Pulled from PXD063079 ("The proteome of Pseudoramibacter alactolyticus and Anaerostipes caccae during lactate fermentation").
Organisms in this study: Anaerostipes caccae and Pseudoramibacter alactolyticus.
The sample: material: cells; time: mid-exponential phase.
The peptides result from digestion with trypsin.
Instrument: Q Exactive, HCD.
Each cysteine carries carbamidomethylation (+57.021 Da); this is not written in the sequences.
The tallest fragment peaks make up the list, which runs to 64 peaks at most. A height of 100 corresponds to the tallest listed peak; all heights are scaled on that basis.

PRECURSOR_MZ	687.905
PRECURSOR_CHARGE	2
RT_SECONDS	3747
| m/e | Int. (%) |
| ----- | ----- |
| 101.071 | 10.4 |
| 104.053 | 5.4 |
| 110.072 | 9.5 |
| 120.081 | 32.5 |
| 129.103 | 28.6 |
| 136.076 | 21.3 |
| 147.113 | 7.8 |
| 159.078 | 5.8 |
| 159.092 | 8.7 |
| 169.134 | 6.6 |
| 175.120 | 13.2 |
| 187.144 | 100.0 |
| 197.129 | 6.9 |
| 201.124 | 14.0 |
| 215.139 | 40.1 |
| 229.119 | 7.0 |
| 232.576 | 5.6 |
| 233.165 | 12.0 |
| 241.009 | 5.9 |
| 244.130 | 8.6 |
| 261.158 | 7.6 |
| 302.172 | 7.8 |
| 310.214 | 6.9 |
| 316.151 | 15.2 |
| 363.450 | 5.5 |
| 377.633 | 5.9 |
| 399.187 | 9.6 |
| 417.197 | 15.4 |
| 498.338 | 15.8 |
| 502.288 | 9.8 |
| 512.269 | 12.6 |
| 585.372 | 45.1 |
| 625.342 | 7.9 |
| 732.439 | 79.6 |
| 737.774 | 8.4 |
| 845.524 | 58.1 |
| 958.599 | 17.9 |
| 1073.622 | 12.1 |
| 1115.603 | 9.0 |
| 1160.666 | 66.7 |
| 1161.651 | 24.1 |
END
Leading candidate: TLSDLLFSPLIR
Confidence: 99%
Modifications: none
Elemental formula: C64H107N15O18
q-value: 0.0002
From protein: ABC transporter, substrate-binding protein, family 5 (ANACAC_02897, B0MHD5)
Protein positions: 94-105
Protein's organism: Anaerostipes caccae
Ions assigned: 120.081 imm F | 175.120 y1 | 187.144 a2 | 197.129 b2-H2O | 201.124 internal LS | 215.139 b2 | 229.119 internal DL | 233.165 internal LF-CO | 261.158 internal LF | 302.172 b3 | 316.151 internal LSD | 399.187 b4-H2O | 417.197 b4 | 498.338 y4 | 512.269 b5-H2O | 585.372 y5 | 732.439 y6 | 845.524 y7 | 958.599 y8 | 1073.622 y9 | 1160.666 y10